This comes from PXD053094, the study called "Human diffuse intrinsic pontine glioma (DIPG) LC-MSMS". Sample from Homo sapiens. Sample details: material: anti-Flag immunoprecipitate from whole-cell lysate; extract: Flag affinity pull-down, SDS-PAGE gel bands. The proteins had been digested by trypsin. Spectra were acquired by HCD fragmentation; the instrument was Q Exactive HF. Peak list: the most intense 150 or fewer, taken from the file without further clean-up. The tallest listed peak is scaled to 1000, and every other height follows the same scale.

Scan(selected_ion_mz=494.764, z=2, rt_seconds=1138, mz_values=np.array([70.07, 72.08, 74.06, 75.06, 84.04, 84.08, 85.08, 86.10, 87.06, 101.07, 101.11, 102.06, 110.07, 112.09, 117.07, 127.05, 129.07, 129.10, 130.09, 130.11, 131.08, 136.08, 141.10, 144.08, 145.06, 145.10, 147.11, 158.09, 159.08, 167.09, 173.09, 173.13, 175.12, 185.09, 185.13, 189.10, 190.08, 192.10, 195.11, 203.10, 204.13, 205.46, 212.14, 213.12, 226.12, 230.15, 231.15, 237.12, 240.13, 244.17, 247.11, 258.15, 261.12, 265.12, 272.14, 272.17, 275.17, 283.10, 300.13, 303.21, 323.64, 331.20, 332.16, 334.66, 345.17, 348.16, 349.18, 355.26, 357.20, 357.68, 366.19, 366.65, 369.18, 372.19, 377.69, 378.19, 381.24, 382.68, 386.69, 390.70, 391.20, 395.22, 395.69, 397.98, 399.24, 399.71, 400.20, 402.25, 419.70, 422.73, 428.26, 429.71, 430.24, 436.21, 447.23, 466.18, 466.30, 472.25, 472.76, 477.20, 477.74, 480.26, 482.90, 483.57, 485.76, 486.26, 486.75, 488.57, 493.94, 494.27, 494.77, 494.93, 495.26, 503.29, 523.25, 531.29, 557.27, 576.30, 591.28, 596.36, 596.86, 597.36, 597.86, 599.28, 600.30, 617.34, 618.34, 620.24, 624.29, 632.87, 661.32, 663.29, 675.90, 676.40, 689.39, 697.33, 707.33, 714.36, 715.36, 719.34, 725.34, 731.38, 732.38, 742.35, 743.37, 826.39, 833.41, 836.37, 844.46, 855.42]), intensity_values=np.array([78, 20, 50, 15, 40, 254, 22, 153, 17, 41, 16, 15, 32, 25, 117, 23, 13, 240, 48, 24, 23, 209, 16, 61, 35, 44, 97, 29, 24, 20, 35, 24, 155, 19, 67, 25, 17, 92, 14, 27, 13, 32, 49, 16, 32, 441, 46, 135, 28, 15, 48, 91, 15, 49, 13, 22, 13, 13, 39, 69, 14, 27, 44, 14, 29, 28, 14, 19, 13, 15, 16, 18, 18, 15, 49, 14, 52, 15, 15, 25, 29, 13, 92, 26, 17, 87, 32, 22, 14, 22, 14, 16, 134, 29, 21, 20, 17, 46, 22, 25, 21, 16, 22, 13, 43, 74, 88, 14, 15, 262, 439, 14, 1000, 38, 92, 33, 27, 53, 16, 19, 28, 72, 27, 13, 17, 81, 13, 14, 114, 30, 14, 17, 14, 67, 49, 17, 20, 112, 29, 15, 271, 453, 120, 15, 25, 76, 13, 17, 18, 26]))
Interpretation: (cam)-SINNAEKR
Posterior probability: 85%
Chemical formula: C39H69N15O15; Calculated mass: 987.5098 Da; Backbone bonds with an ion: 7 of 7; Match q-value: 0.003; From protein: Small ribosomal subunit protein uS8 (RPS15A, P62244); Location: 13-20; Taxon: Homo sapiens; Measured neutral mass: 987.513 Da; Stretches of unproven order: none
Assignments: 175.12: y(1), 303.21: y(2), 503.29: y(4), 617.34: y(5), 731.38: y(6), 366.19: y(6)^2, 844.46: y(7), 422.73: y(7)^2, 145.06: b(1), 258.15: b(2), 372.19: b(3), 557.27: b(5), 158.09: y(1)-NH3, 600.30: y(5)-NH3, 714.36: y(6)-NH3, 357.68: y(6)-NH3^2, 240.13: b(2)-H2O, 117.07: a(1), 230.15: a(2), 485.76: precursor-H2O^2, 494.77: precursor^2, 300.13: NNA internal, 84.04: immonium E-H2O, 84.08: immonium K-NH3, 86.10: immonium L/I, 87.06: immonium N, 101.11: immonium K, 102.06: immonium E, 112.09: immonium R-NH3, 85.08: immonium K-NH3 isotope, 231.15: a(2) isotope, 618.34: y(5) isotope, 715.36: y(6)-NH3 isotope, 732.38: y(6) isotope